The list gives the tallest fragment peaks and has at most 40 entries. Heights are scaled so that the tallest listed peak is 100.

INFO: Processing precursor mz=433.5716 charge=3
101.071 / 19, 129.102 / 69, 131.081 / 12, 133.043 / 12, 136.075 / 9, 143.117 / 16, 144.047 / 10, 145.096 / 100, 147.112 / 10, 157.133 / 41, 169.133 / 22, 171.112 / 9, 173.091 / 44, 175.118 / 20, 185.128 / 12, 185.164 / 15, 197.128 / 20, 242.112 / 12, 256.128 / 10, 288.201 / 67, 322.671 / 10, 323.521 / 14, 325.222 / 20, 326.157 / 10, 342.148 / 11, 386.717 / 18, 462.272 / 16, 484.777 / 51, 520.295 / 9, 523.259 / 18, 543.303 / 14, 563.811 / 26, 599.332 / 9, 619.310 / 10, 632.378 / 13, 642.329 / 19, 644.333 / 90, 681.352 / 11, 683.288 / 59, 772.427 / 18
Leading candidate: TASAPVKPGSDLR, 0.99
Modifications: none | Chemical formula: C55H95N17O19 | Precursor error: -4.6 ppm | Explained intensity: 56% | Bonds covered: 8 of 12 | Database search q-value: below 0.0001
Interpreted peaks:
145.096 a2
169.133 int PV-CO
173.091 b2
175.118 y1
197.128 int PV
242.112 b3-H2O
256.128 int SAP
288.201 y2
322.671 y6++
325.222 int PVK
386.717 y7++
484.777 y9++
520.295 y10++
563.811 y11++
599.332 y12++
644.333 y6
772.427 y7

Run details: The sample: organism: Synechococcus; treatment: cyanophage infection. Peptides were produced with trypsin as the protease. Spectra were recorded on Q Exactive using HCD fragmentation.